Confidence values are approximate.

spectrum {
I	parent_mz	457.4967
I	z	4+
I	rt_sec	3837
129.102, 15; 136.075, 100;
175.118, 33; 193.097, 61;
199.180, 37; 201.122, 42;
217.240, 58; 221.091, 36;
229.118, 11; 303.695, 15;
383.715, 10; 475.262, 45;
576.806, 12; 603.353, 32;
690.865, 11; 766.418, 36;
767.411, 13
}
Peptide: GYLIDLDGTIYKGKDR, probability 90%
Modifications: none; Monoisotopic mass: 1825.9574 Da; Explained intensity: 76%; Backbone bonds with an ion: 7 of 15; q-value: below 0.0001; From protein: TIGR01457 family HAD-type hydrolase (IGS65_001570, A0AAX1K330); Position in protein: 5-20; Species: Streptococcus mutans; Observed mass: 1825.958 Da
Ion assignments:
175.12	y1
475.26	y4
603.35	y5
766.42	y6
383.72	y6 2+
576.81	y10 2+
690.87	y12 2+
221.09	b2
193.10	a2
201.12	internal ID-CO
229.12	internal ID
136.08	immonium Y

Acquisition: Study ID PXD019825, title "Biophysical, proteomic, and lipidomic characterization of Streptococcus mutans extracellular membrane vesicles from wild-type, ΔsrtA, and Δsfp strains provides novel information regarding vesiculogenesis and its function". Species: Streptococcus mutans serotype C. Bligh and Dyer protein extraction, trypsin/Lys-C digestion, nanoLC on C18 with a 260 min gradient, Q Exactive HF Orbitrap, label-free, data-dependent acquisition. Recorded for this sample: material: cytoplasmic membrane; medium: Terleckyj defined medium; genotype: sfp deletion. Enzymatic digestion was performed using trypsin. The spectra were recorded on Q Exactive HF.